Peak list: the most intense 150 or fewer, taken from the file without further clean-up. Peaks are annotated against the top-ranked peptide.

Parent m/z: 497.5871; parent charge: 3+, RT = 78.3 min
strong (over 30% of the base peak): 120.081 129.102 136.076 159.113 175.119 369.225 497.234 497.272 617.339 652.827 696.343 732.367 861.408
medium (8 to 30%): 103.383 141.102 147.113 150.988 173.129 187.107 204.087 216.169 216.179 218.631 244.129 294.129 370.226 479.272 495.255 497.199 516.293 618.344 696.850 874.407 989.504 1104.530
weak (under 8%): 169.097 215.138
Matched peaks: [(120.081, "Imm-F"), (159.113, "a2"), (169.097, "b2-18"), (175.119, "y1"), (187.107, "b2"), (244.129, "internal-DK"), (369.225, "y3"), (370.226, "y3 M+1"), (495.255, "y8^2"), (516.293, "y4"), (617.339, "y5"), (618.344, "y5 M+1"), (652.827, "y11^2"), (696.343, "y12^2"), (696.850, "y12^2 M+1"), (732.367, "y6"), (861.408, "y7"), (874.407, "b8"), (989.504, "y8"), (1104.530, "y9")]
What it could be:
* VSSLDKEDTFPPR, 0.99
Elemental formula: C65H103N17O23 | Intensity explained: 57% | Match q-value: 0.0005 | Taxon: Stylophora pistillata | Neutral mass: 1489.739 Da | Order not shown by the fragments: S3-L4

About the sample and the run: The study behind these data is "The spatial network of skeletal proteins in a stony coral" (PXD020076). Organism: Stylophora pistillata. Recorded for this sample: material: skeleton (cleaned skeletal powder); treatment: BS3 cross-linking; extract: EDTA-soluble skeletal organic matrix. Protease: trypsin. Tandem mass spectra were obtained on Q Exactive HF.